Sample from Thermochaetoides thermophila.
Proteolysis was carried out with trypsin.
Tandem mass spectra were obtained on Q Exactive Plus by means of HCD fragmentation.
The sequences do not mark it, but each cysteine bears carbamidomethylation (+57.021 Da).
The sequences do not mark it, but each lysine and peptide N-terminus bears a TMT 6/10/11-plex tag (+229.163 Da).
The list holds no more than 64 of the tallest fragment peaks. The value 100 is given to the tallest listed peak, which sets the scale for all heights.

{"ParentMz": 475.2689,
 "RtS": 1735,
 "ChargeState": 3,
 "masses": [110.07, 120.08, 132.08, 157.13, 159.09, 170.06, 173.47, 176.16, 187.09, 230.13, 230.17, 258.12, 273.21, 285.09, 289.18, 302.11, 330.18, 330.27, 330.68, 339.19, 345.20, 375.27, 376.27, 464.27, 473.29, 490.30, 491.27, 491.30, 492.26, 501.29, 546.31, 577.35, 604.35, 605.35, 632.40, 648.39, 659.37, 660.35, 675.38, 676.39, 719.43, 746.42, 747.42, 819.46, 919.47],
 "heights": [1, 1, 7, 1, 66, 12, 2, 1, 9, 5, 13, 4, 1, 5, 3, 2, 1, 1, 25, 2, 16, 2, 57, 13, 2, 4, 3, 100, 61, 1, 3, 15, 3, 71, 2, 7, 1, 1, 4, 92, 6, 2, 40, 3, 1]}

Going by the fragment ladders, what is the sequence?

The 3+ precursor ion, m/z 475.2689, has neutral mass 1422.785 Da.

y series, read from the C-terminus, starting from water plus a proton (19.018):
y1 376.27: +357.25 = K(+229.16)
y2 491.30: +115.03 = D
y(n) 819.46: +328.16 = a gap that this step does not resolve
Taking the last y ion from MH+ leaves 604.33 = a gap that this step does not resolve

b series, N-terminal residue first, counted from a proton (1.007):
b1 345.20: +344.19 = D with the terminal +229.16
b2 492.26: +147.06 = F
b3 605.35: +113.09 = L/I
b4 676.39: +71.04 = A
b5 747.42: +71.03 = A
From the last b ion to the whole peptide (MH+, less water): 658.36 = a gap that this step does not resolve

From b 747.42, y 491.30 and the neutral mass: 186.08 = W

Match: DFIAAWDK, calculated mass 1422.791 Da. The ladders do not distinguish L from I.

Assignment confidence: almost certain
Interpreted peaks:
- imm F, 120.08
- imm W, 159.09
- int. AW-CO, 230.13
- intact tag, 230.17
- int. AW, 258.12
- int. WD, 302.11
- y3-NH3^2+, 330.68
- y3^2+, 339.19
- b1, 345.20
- y1, 376.27
- a2, 464.27
- y2-H2O, 473.29
- y2, 491.30
- b2, 492.26
- a3, 577.35
- b3, 605.35
- a4, 648.39
- y3-H2O, 659.37
- y3-NH3, 660.35
- b4, 676.39
- a5, 719.43
- b5, 747.42
- y5, 819.46